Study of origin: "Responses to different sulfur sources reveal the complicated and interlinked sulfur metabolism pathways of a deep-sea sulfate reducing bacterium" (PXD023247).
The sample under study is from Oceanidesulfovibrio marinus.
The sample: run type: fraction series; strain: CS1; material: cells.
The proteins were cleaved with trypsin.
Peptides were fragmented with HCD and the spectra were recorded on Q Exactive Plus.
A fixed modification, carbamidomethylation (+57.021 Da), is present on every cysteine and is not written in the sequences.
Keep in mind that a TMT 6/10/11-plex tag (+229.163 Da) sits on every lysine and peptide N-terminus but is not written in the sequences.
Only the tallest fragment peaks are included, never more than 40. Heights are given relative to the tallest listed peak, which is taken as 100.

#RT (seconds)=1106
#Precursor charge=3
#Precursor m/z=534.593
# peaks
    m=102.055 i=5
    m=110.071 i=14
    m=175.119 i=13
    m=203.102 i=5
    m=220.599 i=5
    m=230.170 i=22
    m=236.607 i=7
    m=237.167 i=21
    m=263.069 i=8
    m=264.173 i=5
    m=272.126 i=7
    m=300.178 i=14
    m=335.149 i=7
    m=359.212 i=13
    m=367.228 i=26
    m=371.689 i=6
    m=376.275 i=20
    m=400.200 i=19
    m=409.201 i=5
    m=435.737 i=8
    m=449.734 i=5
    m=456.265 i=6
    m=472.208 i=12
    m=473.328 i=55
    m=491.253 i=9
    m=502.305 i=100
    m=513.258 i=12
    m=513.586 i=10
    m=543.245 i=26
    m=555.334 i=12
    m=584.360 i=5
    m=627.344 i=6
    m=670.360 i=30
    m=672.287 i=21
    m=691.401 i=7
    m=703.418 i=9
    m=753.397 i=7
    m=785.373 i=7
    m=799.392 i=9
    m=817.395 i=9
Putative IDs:
- EPVDM[+15.9949]LEAHCR	very strong
Formula: C63[13C]4H109N18[15N]O22S2 | Calculated mass: 1600.7541 Da | Intensity explained: 41% | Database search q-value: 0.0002 | Species: Oceanidesulfovibrio marinus | Residues the ladder does not order: none
Peak labels: 102.055 -> Imm-E; 110.071 -> Imm-H; 175.119 -> y(1); 230.170 -> whole tag; 236.607 -> y(3)^2; 272.126 -> y(4)^2; 335.149 -> y(2); 359.212 -> b(1); 456.265 -> b(2); 472.208 -> y(3); 513.258 -> parent-CH4SO^3; 543.245 -> y(4); 555.334 -> b(3); 670.360 -> b(4); 672.287 -> y(5); 753.397 -> b(5)-CH4SO; 785.373 -> y(6); 799.392 -> b(5)-H2O; 817.395 -> b(5)